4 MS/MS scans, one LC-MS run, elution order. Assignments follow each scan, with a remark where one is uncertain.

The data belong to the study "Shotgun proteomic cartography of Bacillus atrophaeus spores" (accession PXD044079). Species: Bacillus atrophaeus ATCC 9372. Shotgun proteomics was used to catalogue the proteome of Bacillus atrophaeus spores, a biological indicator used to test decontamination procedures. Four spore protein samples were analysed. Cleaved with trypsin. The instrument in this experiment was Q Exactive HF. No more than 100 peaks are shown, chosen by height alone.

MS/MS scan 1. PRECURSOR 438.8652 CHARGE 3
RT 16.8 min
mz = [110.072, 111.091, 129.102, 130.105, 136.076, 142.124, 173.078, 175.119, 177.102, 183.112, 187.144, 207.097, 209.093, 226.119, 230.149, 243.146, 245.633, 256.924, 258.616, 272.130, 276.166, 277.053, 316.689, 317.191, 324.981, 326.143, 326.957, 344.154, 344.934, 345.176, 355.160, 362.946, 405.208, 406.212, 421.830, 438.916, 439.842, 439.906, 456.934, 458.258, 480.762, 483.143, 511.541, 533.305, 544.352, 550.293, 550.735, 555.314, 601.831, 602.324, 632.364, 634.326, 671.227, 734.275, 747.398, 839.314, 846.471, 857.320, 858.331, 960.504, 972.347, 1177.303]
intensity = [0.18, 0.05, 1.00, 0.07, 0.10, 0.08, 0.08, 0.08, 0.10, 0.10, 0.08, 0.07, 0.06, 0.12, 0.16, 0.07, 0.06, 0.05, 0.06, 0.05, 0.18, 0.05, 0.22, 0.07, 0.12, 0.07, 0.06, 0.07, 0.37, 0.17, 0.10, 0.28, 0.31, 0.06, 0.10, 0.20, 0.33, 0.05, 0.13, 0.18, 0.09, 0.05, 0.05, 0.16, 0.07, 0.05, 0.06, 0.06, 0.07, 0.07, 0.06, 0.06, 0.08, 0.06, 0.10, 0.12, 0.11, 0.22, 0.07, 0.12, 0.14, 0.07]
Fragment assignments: 207.097 = y2 +TS, 344.154 = y3 +H, 857.320 = y8, 972.347 = y9 +D, 458.258 = b4, 555.314 = b5 +P, 326.143 = y3-H2O, 671.227 = y6-H2O, 839.314 = y8-H2O, 187.144 = a2, 110.072 = immonium H, 858.331 = y8 M+1
Proposed peptide: LTKDPADDDHTS (99%)
Chemical formula: C53H83N15O24
Error: +0.2 ppm
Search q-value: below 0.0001
Protein match: Flotillin-like protein FloA (floA, A0ABM5LZ58)
Likely also present: LNKNVDVKETR [z=3] - 175.119 = y1, 276.166 = y2, 405.208 = y3, 632.364 = y5, 747.398 = y6, 960.504 = y8

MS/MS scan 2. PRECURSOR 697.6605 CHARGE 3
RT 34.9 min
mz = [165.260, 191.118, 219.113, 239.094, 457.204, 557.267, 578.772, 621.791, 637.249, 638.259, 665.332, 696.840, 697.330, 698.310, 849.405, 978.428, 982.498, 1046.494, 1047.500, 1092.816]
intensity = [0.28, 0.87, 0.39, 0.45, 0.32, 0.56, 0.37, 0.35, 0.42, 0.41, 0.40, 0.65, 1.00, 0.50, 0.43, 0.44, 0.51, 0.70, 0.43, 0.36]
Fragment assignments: 849.405 = y8, 557.267 = b9++, 621.791 = b10++ +E
Proposed peptide: TKEM[+15.9949]LEHEVEASQTEGTR (60%)

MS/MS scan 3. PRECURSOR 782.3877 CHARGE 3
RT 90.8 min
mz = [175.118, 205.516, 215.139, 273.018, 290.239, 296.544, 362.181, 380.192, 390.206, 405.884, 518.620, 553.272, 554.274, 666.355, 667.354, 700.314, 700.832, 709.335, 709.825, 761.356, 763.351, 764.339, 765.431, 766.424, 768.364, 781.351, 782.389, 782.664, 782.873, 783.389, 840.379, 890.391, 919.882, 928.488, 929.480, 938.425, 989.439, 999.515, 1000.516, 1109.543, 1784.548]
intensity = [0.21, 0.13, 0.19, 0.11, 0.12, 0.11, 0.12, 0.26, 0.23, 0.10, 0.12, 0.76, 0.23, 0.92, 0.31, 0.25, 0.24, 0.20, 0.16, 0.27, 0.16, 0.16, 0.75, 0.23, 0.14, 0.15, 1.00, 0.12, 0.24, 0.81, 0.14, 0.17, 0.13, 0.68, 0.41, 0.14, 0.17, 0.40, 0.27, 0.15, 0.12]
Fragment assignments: 175.118 = y1 +R, 390.206 = y4 +GSA, 553.272 = y5 +Y, 666.355 = y6 +I, 765.431 = y7 +V, 928.488 = y8 +Y, 999.515 = y9 +A, 380.192 = b3 +ELH, 709.335 = b11++, 362.181 = b3-H2O, 215.139 = a2, 782.389 = parent+++, 554.274 = y5 M+1, 667.354 = y6 M+1, 1000.516 = y9 M+1
Proposed peptide: ELHWHKEAEWAYVIYGSAR (90%)
Chemical formula: C110H153N29O29
Error: +1.0 ppm
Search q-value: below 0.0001
Protein match: Oxalate decarboxylase (BATR1942_14555, A0ABN3ZFJ5)

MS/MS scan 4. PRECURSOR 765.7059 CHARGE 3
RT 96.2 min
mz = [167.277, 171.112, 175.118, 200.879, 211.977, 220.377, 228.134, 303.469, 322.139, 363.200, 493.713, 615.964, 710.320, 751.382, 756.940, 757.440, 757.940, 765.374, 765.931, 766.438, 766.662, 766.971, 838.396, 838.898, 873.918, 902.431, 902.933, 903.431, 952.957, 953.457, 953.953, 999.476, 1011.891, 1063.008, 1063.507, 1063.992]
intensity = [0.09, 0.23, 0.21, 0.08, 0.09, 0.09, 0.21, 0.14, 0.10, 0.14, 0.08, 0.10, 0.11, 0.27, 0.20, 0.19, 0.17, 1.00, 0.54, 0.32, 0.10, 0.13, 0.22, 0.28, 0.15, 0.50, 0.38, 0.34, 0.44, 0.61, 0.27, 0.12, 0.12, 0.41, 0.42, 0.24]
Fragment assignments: 175.118 = y1 +R, 751.382 = y5, 838.396 = y13++, 873.918 = y14++ +A, 902.431 = y15++ +G, 952.957 = y16++ +T, 1063.008 = y18++ +GY, 171.112 = b2 +AV, 228.134 = b3 +G, 322.139 = int. GYT, 838.898 = y13++ M+1, 902.933 = y15++ M+1, 903.431 = y15++ M+2, 953.457 = y16++ M+1, 953.953 = y16++ M+2, 1063.507 = y18++ M+1
Proposed peptide: AVGYTGAGTVEFIYDYREQR (90%)
Chemical formula: C103H151N27O33
Error: -0.4 ppm
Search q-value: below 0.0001
Protein match: Biotin carboxylase (BATR1942_10485, A0ABN3ZAQ7)